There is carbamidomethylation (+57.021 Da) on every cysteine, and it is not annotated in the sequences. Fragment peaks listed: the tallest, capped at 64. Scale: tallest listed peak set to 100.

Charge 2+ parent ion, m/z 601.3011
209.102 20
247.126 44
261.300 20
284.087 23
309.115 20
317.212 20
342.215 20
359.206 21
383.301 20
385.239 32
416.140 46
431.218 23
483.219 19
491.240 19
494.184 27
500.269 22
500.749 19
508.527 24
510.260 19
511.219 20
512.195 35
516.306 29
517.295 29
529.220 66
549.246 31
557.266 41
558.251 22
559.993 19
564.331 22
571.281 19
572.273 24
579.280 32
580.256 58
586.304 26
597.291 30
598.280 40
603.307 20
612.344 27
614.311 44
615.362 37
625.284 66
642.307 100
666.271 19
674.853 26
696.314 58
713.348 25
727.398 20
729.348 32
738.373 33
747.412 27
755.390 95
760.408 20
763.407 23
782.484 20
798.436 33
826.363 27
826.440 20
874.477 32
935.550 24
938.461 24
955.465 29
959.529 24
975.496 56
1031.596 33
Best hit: INEGDLIAEVE (near certain, 99%)
PTMs: none
Calculated mass: 1200.5874 Da
Precursor mass error: +0.2 ppm
Explained intensity: 31%
Cleavages seen: 5 of 10
Protein match: Dihydrolipoyllysine-residue acetyltransferase component of pyruvate dehydrogenase complex, mitochondrial (DLAT, P10515)
Cleavage: one end was not made by the enzyme
Assignments: 642.307 (b6), 755.390 (b7), 625.284 (b6-NH3), 529.220 (b5), 416.140 (internal NEGD), 247.126 (y2), 614.311 (a6), 512.195 (b5-NH3), 738.373 (b7-NH3), 955.465 (b9), 511.219 (b5-H2O), 727.398 (a7), 826.440 (b8)

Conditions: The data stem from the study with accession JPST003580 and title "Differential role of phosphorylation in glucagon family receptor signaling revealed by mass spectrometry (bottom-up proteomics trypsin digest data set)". The material is from Homo sapiens. The peptides result from digestion with trypsin.